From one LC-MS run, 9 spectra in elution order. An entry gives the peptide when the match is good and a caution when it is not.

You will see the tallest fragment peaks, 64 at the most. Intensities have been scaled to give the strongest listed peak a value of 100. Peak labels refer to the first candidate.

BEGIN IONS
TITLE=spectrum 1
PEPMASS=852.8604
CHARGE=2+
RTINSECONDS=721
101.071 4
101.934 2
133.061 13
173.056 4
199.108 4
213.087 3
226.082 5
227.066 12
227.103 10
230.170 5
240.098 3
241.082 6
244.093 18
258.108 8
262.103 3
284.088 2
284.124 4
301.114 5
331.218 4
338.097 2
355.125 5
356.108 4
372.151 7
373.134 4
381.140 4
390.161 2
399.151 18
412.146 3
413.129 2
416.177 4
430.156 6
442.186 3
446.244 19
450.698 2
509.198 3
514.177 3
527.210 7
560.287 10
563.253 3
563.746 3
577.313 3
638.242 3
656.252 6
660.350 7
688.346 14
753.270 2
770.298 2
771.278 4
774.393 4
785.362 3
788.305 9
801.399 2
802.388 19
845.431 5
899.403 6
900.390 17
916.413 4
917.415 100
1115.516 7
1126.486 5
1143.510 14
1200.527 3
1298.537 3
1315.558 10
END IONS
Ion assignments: 101.071 imm Q | 133.061 y1 | 173.056 int(GD) | 199.108 int(PE-CO) | 213.087 int(DP) | 227.103 int(PE) | 230.170 cleaved tag | 240.098 int(QE-H2O) | 244.093 y2-H2O | 258.108 int(QE) | 262.103 y2 | 284.124 int(PEG) | 301.114 int(GDQ) | 331.218 b1 | 372.151 y3-H2O | 373.134 y3-NH3 | 390.161 y3 | 399.151 int(DPEG) | 430.156 int(EGDQ) | 446.244 b2 | 527.210 int(PEGDQ) | 560.287 b3 | 656.252 int(PEGDQE) | 660.350 a4 | 688.346 b4 | 770.298 y7-H2O | 771.278 y7-NH3 | 774.393 a5 | 785.362 b5-NH3 | 788.305 y7 | 802.388 b5 | 899.403 b6-H2O | 900.390 b6-NH3 | 917.415 b6 | 1115.516 a8 | 1126.486 b8-NH3 | 1143.510 b8 | 1200.527 b9 | 1298.537 b10-NH3 | 1315.558 b10
Rank 1: [TMT6plex]-TDNQNDPEGDQEN (99%)

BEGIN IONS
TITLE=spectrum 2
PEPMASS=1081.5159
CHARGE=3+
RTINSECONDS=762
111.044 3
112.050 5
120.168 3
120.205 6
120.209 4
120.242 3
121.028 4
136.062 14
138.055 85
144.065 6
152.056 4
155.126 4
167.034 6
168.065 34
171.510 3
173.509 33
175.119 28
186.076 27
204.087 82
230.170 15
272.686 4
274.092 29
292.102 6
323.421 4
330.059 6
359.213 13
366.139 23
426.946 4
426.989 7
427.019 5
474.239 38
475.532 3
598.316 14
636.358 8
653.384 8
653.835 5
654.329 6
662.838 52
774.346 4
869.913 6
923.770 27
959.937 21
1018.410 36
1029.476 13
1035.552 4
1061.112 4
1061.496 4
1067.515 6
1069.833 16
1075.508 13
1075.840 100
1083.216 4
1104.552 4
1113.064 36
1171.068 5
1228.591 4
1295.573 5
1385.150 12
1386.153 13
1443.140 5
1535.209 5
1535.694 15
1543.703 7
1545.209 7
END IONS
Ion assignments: 175.119 y1 | 230.170 cleaved tag | 359.213 b1 | 474.239 b2 | 598.316 y10++ | 636.358 y5-NH3 | 653.384 y5 | 653.835 y11-H2O++ | 654.329 y11-NH3++ | 662.838 y11++ | 774.346 b5 | 869.913 y15++ | 923.770 y22+++ | 959.937 b13++ | 1018.410 b7 | 1075.508 p-H2O+++ | 1075.840 p-NH3+++ | 1104.552 y17-NH3++ | 1113.064 y17++ | 1295.573 b19++ | 1385.150 y22++
Rank 1: [TMT6plex]-EDGNEEDK[TMT6plex]ENQGDETQGQQPPQRR (90%)

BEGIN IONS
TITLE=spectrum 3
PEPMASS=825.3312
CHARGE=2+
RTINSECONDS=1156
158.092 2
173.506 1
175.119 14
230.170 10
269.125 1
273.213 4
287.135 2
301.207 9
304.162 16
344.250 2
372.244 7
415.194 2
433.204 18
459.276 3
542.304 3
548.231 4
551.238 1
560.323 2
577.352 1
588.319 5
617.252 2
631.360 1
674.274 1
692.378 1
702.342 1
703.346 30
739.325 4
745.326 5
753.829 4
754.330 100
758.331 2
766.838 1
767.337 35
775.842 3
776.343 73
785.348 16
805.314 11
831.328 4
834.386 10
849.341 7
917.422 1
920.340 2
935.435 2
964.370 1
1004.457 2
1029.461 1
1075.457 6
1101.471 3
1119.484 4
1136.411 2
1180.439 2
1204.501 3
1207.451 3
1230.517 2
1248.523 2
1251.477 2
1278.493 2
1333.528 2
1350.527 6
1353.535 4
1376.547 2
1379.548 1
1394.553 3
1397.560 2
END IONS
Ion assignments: 158.092 y1-NH3 | 175.119 y1 | 230.170 cleaved tag | 273.213 a1 | 287.135 y2-NH3 | 301.207 b1 | 304.162 y2 | 344.250 a2 | 372.244 b2 | 415.194 y3-H2O | 433.204 y3 | 459.276 b3 | 548.231 y4 | 560.323 a4 | 588.319 b4 | 617.252 y5-H3PO4 | 703.346 b5 | 776.343 p-H3PO4++ | 834.386 b6 | 849.341 y7-H3PO4 | 917.422 b7-H2O | 935.435 b7 | 964.370 y8-H3PO4 | 1004.457 b8-H3PO4 | 1119.484 b9-H3PO4 | 1180.439 y10-H3PO4 | 1248.523 b10-H3PO4 | 1251.477 y11-H3PO4
Rank 1: [TMT6plex]-AASEDMTS[Phospho]DEER (95%)

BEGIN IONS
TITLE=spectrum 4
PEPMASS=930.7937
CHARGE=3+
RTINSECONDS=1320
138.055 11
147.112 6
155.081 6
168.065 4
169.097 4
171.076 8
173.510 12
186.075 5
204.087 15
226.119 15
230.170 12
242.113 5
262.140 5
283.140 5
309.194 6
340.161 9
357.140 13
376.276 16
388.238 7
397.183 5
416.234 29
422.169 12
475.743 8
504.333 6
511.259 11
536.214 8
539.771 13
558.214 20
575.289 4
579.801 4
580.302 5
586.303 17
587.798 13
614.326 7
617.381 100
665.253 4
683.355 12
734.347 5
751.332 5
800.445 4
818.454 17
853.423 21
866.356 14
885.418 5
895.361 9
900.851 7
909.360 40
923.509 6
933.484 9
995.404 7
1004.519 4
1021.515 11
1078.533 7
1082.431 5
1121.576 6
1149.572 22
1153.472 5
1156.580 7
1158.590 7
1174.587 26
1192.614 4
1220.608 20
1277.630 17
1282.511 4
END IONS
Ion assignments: 885.418 y16++ | 1021.515 b7 | 1078.533 b8 | 1121.576 a9 | 1149.572 b9 | 1158.590 y22-H3PO4++ | 1192.614 a10 | 1220.608 b10
Rank 1: [TMT6plex]-M[Oxidation]MLLSEAGAAEK[TMT6plex]TS[Phospho]GGGDGARAR (40%); alternatively [TMT6plex]-M[Oxidation]MLLSEAGAAEK[TMT6plex]T[Phospho]SGGGDGARAR (15%); alternatively other (45%)

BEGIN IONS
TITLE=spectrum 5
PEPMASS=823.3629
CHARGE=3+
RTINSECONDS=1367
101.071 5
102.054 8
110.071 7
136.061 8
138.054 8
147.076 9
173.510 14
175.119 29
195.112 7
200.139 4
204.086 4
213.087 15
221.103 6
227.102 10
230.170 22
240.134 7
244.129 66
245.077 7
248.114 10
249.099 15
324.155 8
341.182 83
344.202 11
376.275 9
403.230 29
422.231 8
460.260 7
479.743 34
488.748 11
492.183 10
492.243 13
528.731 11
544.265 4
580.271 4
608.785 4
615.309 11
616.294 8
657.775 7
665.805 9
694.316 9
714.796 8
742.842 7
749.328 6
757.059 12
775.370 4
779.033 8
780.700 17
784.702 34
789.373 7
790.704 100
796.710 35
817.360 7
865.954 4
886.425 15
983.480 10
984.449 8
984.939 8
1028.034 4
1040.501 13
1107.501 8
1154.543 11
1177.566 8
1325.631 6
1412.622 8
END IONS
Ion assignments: 102.054 imm E | 175.119 y1 | 195.112 int(PP) | 213.087 int(PD) | 230.170 cleaved tag | 245.077 int(DE) | 344.202 b4++ | 403.230 y3 | 422.231 b6-H3PO4++ | 460.260 b2 | 479.743 b7-H3PO4++ | 492.243 y9++ | 528.731 b7++ | 544.265 b8-H3PO4++ | 608.785 b9-H3PO4++ | 615.309 y5 | 657.775 b9++ | 665.805 b10-H3PO4++ | 694.316 b11-H3PO4++ | 714.796 b10++ | 742.842 b12-H3PO4++ | 789.373 y7 | 790.704 p-H3PO4+++ | 817.360 p-H2O+++ | 886.425 y8 | 983.480 y9 | 984.449 b17-H3PO4++ | 1040.501 y10 | 1154.543 y11 | 1412.622 y13
Rank 1: [TMT6plex]-TEARSS[Phospho]DEENGPPSSPDLDR (50%); alternatively [TMT6plex]-TEARS[Phospho]SDEENGPPSSPDLDR (45%)

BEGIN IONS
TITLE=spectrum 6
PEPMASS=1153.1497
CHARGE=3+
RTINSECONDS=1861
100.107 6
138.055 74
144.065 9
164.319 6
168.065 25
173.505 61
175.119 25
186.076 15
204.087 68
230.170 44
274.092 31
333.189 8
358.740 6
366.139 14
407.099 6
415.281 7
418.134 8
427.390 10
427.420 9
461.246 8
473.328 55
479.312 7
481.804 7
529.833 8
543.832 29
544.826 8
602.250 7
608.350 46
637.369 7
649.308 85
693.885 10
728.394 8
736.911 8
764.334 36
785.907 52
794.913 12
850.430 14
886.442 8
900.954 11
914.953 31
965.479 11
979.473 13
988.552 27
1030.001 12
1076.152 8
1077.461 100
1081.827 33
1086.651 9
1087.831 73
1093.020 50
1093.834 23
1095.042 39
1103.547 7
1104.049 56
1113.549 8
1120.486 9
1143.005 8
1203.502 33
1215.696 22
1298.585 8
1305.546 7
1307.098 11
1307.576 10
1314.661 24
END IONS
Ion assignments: 175.119 y1 | 230.170 cleaved tag | 333.189 y3 | 358.740 b2++ | 415.281 b3++ | 461.246 y4 | 479.312 b4++ | 543.832 b5++ | 602.250 y12-H3PO4++ | 608.350 b6++ | 649.308 y6 | 693.885 b9++ | 728.394 b10-H3PO4++ | 764.334 y7 | 785.907 b11-H3PO4++ | 850.430 b12-H3PO4++ | 914.953 b13-H3PO4++ | 979.473 b14-H3PO4++ | 1030.001 b15-H3PO4++ | 1077.461 y10 | 1086.651 b5 | 1120.486 p-H3PO4+++ | 1203.502 y12-H3PO4 | 1215.696 b6
Rank 1: [TMT6plex]-EK[TMT6plex]LQEEGGGS[Phospho]DEEETGS[Phospho]PSEDGMQSAR (98%)

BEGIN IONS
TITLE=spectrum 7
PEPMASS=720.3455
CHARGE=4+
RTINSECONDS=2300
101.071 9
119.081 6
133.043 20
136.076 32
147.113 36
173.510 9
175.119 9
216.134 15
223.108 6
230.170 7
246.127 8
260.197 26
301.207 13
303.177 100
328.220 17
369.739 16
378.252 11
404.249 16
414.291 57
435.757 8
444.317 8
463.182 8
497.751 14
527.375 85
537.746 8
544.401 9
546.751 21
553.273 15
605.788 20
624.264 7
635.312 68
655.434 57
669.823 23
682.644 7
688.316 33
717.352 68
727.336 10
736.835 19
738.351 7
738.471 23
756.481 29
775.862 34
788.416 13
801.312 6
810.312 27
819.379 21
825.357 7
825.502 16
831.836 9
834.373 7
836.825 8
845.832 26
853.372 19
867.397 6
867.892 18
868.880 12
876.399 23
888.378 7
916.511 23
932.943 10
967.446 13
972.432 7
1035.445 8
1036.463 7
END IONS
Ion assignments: 101.071 imm Q | 133.043 imm C(cam) | 175.119 y1 | 230.170 cleaved tag | 301.207 b1 | 303.177 y2 | 414.291 b2 | 527.375 b3 | 553.273 int(PPRSD) | 635.312 y11++ | 655.434 b4 | 669.823 y12-H3PO4++ | 717.352 y6 | 727.336 y13-H3PO4++ | 738.471 b5-H2O | 756.481 b5 | 775.862 y14-H3PO4++ | 819.379 y15-H3PO4++ | 876.399 y16-H3PO4++ | 916.511 b6 | 932.943 y17-H3PO4++
Rank 1: [TMT6plex]-ALIQTC[Carbamidomethyl]LNSPDS[Phospho]PPRSDPTTDQR (98%)

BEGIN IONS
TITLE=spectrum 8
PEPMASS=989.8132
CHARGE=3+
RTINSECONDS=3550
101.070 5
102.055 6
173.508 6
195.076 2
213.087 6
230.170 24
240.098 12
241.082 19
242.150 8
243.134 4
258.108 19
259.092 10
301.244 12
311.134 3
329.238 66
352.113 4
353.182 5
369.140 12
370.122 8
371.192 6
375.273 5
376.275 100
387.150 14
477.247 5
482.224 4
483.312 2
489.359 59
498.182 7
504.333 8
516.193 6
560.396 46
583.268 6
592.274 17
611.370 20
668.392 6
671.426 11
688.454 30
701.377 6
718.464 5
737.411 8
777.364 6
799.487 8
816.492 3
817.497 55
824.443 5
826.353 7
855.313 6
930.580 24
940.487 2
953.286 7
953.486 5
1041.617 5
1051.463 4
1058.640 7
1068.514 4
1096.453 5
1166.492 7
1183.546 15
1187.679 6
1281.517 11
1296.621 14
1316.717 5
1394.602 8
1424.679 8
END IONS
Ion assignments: 101.070 imm Q | 102.055 imm E | 230.170 cleaved tag | 240.098 int(QE-H2O) | 241.082 int(EE-H2O) | 242.150 int(LQ) | 243.134 int(IE) | 258.108 int(QE) | 259.092 int(EE) | 301.244 a1 | 329.238 b1 | 353.182 int(LQE-H2O) | 369.140 int(QEE-H2O) | 371.192 int(LQE) | 376.275 y1 | 387.150 int(QEE) | 483.312 b3 | 489.359 y2 | 516.193 int(QEEE) | 560.396 y3 | 611.370 b4 | 668.392 b5 | 671.426 y4-NH3 | 688.454 y4 | 737.411 b6-H3PO4 | 799.487 y5-H2O | 817.497 y5 | 824.443 b7-H3PO4 | 930.580 y6 | 953.486 b8-H3PO4 | 1041.617 y7-NH3 | 1051.463 b8 | 1058.640 y7 | 1068.514 b9-H3PO4 | 1166.492 b9 | 1183.546 b10-H3PO4 | 1187.679 y8 | 1281.517 b10 | 1296.621 b11-H3PO4 | 1316.717 y9 | 1394.602 b11 | 1424.679 b12-H3PO4
Rank 1: [TMT6plex]-VPGQGS[Phospho]SEDDLQEEEQIEQAIK[TMT6plex] (70%); alternatively [TMT6plex]-VPGQGSS[Phospho]EDDLQEEEQIEQAIK[TMT6plex] (30%)

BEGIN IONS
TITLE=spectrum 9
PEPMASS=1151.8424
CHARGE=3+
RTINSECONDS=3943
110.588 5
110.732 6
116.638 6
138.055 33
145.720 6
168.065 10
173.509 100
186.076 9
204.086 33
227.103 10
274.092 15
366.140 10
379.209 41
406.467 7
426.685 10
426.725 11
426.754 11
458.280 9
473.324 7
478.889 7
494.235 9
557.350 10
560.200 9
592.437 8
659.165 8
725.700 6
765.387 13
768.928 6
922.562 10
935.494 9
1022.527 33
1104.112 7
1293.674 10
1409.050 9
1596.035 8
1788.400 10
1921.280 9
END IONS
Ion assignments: 379.209 y3 | 458.280 b2 | 494.235 y4 | 557.350 b3 | 560.200 int(PEAM[Oxidation]D) | 765.387 y7 | 935.494 y9 | 1022.527 y10 | 1293.674 y13
Rank 1: [TMT6plex]-EVVTS[Phospho]EDGSDC[Carbamidomethyl]PEAM[Oxidation]DLGTLSGIGTLDGFR (45%); alternatively [TMT6plex]-EVVT[Phospho]SEDGSDC[Carbamidomethyl]PEAM[Oxidation]DLGTLSGIGTLDGFR (25%); alternatively [TMT6plex]-EVVTSEDGS[Phospho]DC[Carbamidomethyl]PEAM[Oxidation]DLGTLSGIGTLDGFR (15%)

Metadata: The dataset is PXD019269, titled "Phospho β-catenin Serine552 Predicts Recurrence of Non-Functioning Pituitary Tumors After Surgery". Organism of origin: Homo sapiens. The proteins were cleaved with trypsin. Spectra were recorded on LTQ Orbitrap using HCD fragmentation.